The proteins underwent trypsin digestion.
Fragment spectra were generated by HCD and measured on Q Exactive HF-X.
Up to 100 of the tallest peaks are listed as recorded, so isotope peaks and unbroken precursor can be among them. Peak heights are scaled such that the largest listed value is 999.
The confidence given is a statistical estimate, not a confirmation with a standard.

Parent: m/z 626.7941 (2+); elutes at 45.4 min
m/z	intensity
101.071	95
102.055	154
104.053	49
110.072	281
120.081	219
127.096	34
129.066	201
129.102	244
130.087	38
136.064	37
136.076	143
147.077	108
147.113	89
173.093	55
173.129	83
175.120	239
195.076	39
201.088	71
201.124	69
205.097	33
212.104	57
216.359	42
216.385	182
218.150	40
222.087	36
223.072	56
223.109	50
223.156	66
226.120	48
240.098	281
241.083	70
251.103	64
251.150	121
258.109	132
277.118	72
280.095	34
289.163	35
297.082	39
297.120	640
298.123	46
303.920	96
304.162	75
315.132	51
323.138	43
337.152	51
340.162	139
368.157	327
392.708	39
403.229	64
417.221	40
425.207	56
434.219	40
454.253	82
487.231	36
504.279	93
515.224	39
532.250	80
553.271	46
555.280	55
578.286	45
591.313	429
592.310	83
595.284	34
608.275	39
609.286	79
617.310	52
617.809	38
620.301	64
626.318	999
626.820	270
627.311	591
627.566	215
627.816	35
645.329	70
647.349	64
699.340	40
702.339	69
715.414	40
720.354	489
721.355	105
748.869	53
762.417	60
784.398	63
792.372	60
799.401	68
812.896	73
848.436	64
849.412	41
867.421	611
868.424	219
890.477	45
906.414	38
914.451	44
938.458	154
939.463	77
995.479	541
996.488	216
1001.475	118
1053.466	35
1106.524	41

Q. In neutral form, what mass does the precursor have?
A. In daltons, 1251.574, from (m/z − 1.00728) × 2.

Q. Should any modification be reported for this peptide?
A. The answer is no.

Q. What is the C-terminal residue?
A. Arginine, R.

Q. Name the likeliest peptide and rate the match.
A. EQGAFESTVER (prob. 0.99)

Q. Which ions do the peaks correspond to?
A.
m/z 101.071: Q immonium
m/z 102.055: a_1
m/z 120.081: F immonium
m/z 129.066: GA internal
m/z 173.129: TV-CO internal
m/z 175.120: y_1
m/z 201.124: TV internal
m/z 240.098: b_2-H2O
m/z 241.083: b_2-NH3
m/z 258.109: b_2
m/z 277.118: FE internal
m/z 297.120: b_3-H2O
m/z 298.123: b_3-H2O isotope
m/z 304.162: y_2
m/z 315.132: b_3
m/z 368.157: b_4-H2O
m/z 403.229: y_3
m/z 425.207: y_7-H2O++
m/z 434.219: y_7++
m/z 504.279: y_4
m/z 515.224: b_5-H2O
m/z 553.271: y_10-H2O++
m/z 591.313: y_5
m/z 702.339: y_6-H2O
m/z 720.354: y_6
m/z 721.355: y_6 isotope
m/z 849.412: y_7-H2O
m/z 867.421: y_7
m/z 868.424: y_7 isotope
m/z 938.458: y_8
m/z 939.463: y_8 isotope
m/z 995.479: y_9
m/z 996.488: y_9 isotope
m/z 1106.524: y_10-NH3
Probable co-eluting peptide: EAFNM(ox)IDQNR [z=2] - b_2 201.088, y_2 289.163, y_3 417.221, y_4 532.250, y_5 645.329, y_6 792.372, y_7 906.414